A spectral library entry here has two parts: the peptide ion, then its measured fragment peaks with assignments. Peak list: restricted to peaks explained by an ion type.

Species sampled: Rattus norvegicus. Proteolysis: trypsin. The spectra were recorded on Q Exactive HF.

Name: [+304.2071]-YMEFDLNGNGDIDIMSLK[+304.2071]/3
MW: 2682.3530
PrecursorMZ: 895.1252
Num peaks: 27
120.081 19 F immonium
136.076 8 Y immonium
305.215 13 intact tag
440.283 5 a1
451.320 87 y1
468.278 17 b1
564.404 27 y2
599.319 16 b2
651.437 54 y3
728.362 47 b3
782.477 54 y4
847.434 5 a4
875.429 25 b4
972.444 6 b5-H2O
990.457 100 b5
1010.589 24 y6
1075.546 4 a6
1103.541 42 b6
1123.673 5 y7
1217.583 30 b7
1274.605 20 b8
1388.642 5 b9
1428.646 6 b10-NH3
1445.669 8 b10
1542.680 11 b11-H2O
1560.694 8 b11
1770.790 8 b13-H2O
Confidence: confident

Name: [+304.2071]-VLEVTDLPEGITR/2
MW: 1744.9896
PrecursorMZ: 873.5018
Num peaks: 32
158.092 1 y1-NH3
175.119 8 y1
259.140 2 y2-NH3
276.166 1 y2
284.124 3 internal PEG
305.214 8 intact tag
376.288 7 a1
397.208 2 internal LPEG
404.283 19 b1
446.272 14 y4
517.367 6 b2
618.414 1 a3
646.409 12 b3
655.340 4 y6-NH3
672.368 10 y6
745.479 6 b4
767.437 2 y7-H2O
768.425 2 y7-NH3
785.451 65 y7
846.526 2 b5
900.478 4 y8
943.541 1 b6-H2O
961.552 22 b6
1001.525 7 y9
1056.621 1 b7-H2O
1074.637 9 b7
1100.595 10 y10
1211.626 1 y11-H2O
1229.637 9 y11
1300.733 1 b9
1342.721 22 y12
1745.996 100 precursor
Confidence: confident

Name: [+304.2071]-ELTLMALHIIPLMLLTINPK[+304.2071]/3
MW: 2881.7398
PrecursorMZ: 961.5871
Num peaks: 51
110.071 66 H immonium
183.149 2 internal IP-CO
211.144 4 internal IP
223.155 4 internal LH-CO
251.150 4 internal LH
305.214 3 intact tag
324.228 1 internal IIP
342.184 6 internal PLM
364.234 4 internal LHI
434.257 3 b1
451.320 11 y1
455.269 7 internal IPLM
547.340 2 b2
548.373 63 y2
568.352 5 internal PLMLL
630.378 1 b3-H2O
644.406 2 y3-H2O
645.387 3 y3-NH3
648.389 5 b3
662.416 26 y3
669.401 3 internal PLMLLT
743.462 5 b4-H2O
761.473 24 b4
775.500 11 y4
876.547 15 y5
892.513 31 b5
935.556 1 a6
963.550 69 b6
989.631 9 y6
1048.639 3 a7
1076.634 90 b7
1102.717 4 y7
1185.698 18 a8
1195.682 1 b8-H2O
1213.693 100 b8
1233.757 3 y8
1298.782 9 a9
1326.777 57 b9
1411.867 4 a10
1426.870 3 y10-NH3
1439.862 48 b10
1443.893 14 y10
1536.914 2 b11
1556.974 2 y11
1622.003 1 a12
1649.997 11 b12
1781.037 10 b13
1866.134 1 a14
1894.123 9 b14
2007.209 4 b15
2090.244 10 b16-H2O
Confidence: confident

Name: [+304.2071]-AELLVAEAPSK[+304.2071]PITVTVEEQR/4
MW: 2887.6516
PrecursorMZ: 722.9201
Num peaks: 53
143.118 2 internal VA-CO
157.097 1 internal PS-CO
167.081 1 internal PS-H2O
171.113 3 internal VA
173.092 2 internal AE-CO
175.119 3 y1
183.149 4 internal PI-CO
185.092 1 internal PS
201.087 9 internal AE
211.144 2 internal PI
272.124 2 internal AEA
294.182 1 internal PIT-H2O
300.156 3 internal VAE
303.178 5 y2
305.214 6 intact tag
312.192 2 internal PIT
376.251 3 b1
432.220 3 y3
502.331 2 internal SK[+304.2071]-H2O
505.294 12 b2
520.341 1 internal SK[+304.2071]
561.263 2 y4
590.381 2 a3
599.385 9 internal PSK[+304.2071]-H2O
617.397 7 internal PSK[+304.2071]
618.378 48 b3
660.332 3 y5
688.432 3 internal APSK[+304.2071]
703.468 3 a4
713.451 1 b4-H2O
731.462 100 b4
761.379 9 y6
827.531 2 internal PSK[+304.2071]PI
830.531 42 b5
860.448 6 y7
901.568 14 b6
928.580 1 internal PSK[+304.2071]PIT
961.495 13 y8
1074.580 3 y9
1101.649 4 b8
1153.620 1 y10-H2O
1154.609 1 y10-NH3
1171.632 46 y10
1603.936 6 y11
1672.954 1 y12-H2O
1690.966 7 y12
1718.033 1 b11
1770.003 4 y13-H2O
1788.018 84 y13
1859.056 12 y14
1970.088 2 y15-H2O
1988.099 8 y15
2158.204 2 y17
Confidence: confident